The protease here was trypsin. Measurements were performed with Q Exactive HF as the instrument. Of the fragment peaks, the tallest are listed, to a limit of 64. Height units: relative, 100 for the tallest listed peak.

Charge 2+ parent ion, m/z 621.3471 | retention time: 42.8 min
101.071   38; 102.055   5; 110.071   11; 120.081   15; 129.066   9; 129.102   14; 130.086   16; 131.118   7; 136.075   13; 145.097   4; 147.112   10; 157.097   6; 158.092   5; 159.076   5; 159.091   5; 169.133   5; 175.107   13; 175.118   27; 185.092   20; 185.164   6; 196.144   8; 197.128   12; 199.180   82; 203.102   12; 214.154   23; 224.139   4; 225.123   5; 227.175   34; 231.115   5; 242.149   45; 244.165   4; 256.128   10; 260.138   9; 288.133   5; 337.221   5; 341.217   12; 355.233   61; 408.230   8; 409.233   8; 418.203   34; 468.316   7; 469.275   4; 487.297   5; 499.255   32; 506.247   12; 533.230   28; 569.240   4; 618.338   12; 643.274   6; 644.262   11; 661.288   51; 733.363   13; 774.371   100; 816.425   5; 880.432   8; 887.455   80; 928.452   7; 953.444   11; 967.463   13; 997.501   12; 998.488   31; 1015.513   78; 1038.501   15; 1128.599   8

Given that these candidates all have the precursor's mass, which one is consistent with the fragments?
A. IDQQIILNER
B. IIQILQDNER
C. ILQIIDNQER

B.

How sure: high, 99%
Annotated peaks: y1 175.118, y3 418.203, y4 533.230, y5 661.288, y6 774.371, y7 887.455, y8 1015.513, y9 1128.599, b2 227.175, b3 355.233, b4 468.316, y1-NH3 158.092, y5-H2O 643.274, y5-NH3 644.262, y8-H2O 997.501, y8-NH3 998.488, y8-H2O 2+ 499.255, b3-H2O 337.221, a2 199.180, IQ-CO internal 214.154, IQ internal 242.149, Imm-Q 101.071, Imm-E 102.055